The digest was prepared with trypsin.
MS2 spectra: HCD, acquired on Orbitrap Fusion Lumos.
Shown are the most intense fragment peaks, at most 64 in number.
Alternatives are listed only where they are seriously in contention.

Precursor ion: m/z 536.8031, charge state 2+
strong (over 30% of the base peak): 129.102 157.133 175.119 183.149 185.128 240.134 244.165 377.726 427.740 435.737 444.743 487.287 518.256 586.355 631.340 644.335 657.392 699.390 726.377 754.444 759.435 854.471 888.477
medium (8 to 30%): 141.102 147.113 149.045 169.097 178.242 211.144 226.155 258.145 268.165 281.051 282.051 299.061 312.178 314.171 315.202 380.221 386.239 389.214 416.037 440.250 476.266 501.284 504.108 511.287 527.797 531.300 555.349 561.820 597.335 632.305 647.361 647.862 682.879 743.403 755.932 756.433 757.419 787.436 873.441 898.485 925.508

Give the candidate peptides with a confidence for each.
ALEKLEVDR [high]

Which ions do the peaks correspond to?
157.13 a_2 | 175.12 y_1 | 185.13 b_2 | 314.17 b_3 | 380.22 y_6++ | 389.21 y_3 | 435.74 y_7-H2O++ | 444.74 y_7++ | 501.28 y_8++ | 518.26 y_4 | 527.80 precursor-H2O++ | 555.35 b_5 | 631.34 y_5 | 759.44 y_6 | 888.48 y_7 | 898.49 b_8

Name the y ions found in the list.
y1, y3, y4, y5, y6, y7 and y8.

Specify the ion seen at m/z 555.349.
m/z 555.349, ion b_5, the first 5 residues (ALEKL), charge 1+.

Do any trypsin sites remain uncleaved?
1 missed: after K4.